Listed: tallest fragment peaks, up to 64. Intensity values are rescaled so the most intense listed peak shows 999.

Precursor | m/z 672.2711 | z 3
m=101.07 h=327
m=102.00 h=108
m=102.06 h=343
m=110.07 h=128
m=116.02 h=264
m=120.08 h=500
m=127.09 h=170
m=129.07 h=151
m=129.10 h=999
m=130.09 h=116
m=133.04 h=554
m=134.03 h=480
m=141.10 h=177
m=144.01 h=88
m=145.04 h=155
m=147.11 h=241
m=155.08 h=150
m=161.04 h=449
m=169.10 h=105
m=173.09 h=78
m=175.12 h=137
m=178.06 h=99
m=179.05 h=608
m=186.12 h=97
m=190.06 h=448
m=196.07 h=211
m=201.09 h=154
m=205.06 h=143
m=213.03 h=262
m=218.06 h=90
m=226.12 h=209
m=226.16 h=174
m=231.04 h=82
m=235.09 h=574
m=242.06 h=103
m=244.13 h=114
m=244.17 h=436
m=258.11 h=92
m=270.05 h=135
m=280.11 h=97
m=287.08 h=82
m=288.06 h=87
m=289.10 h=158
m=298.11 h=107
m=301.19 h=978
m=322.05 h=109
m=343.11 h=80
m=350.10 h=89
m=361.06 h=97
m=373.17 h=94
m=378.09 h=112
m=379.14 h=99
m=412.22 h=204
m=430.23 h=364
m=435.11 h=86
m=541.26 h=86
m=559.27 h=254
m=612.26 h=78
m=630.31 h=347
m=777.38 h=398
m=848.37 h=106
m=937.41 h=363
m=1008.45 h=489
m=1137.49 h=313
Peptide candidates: {"(cam)-C(cam)C(cam)GAEDKEAC(cam)FAEEGPK": "75%"}
Peak identities: 129.10 is y1-H2O, 301.19 is y3, 133.04 is imm. C(cam), 120.08 is imm. F, 1008.45 is y9, 190.06 is a1, 244.17 is y2, 777.38 is y7, 430.23 is y4, 937.41 is y8, 630.31 is y6, 102.06 is imm. E, 1137.49 is y10, 559.27 is y5, 147.11 is y1, 412.22 is y4-H2O, 226.16 is y2-H2O, 289.10 is int. C(cam)GA, 130.09 is y1-NH3, 378.09 is b2, 379.14 is int. AC(cam)F, 373.17 is int. EDK, 258.11 is int. GAE, 218.06 is b1, 350.10 is a2, 541.26 is y5-H2O, 435.11 is b3

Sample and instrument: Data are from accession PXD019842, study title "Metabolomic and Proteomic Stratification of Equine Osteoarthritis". Sample organism: Equus caballus. Conditions of this sample: material: synovial fluid; extract: native (no depletion). For digestion, trypsin was used. What were the spectra measured on? Q Exactive.